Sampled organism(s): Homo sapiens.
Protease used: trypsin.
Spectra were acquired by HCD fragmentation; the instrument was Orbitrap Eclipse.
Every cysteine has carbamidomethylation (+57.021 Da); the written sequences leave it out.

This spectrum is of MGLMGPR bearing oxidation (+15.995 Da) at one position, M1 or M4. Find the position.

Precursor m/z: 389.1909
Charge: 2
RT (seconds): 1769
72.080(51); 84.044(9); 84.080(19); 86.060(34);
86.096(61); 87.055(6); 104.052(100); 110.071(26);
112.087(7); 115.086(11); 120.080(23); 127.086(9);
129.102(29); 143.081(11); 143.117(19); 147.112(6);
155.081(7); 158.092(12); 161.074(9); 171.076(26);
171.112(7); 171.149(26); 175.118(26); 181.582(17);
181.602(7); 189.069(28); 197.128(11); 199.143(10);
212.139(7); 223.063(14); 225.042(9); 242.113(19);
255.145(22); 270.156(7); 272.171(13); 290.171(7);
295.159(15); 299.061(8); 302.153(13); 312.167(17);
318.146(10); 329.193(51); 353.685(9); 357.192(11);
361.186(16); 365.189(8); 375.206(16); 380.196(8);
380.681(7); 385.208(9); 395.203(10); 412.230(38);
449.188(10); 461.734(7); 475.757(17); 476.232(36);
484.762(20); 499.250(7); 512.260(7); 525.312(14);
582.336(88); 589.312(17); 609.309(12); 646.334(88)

b2 at 189.069, y4 at 476.232 and y6 at 646.334: consistent with M4, not with M1. M4 bears the modification, and the peptide is MGLM(ox)GPR.

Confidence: very strong
Peaks accounted for: 86.096 (immonium L/I); 104.052 (immonium M); 112.087 (immonium R-NH3); 127.086 (internal GP-CO); 143.117 (internal GL-CO); 155.081 (internal GP); 158.092 (y1-NH3); 161.074 (a2); 171.112 (internal GL); 175.118 (y1); 189.069 (b2); 255.145 (y2-NH3); 272.171 (y2); 295.159 (y5++); 302.153 (b3); 312.167 (y3-NH3); 318.146 (internal GLM(ox)); 329.193 (y3); 357.192 (precursor-CH4SO++); 380.681 (precursor-NH3++); 412.230 (y4-CH4SO); 449.188 (b4); 476.232 (y4); 525.312 (y5-CH4SO); 582.336 (y6-CH4SO); 589.312 (y5); 646.334 (y6)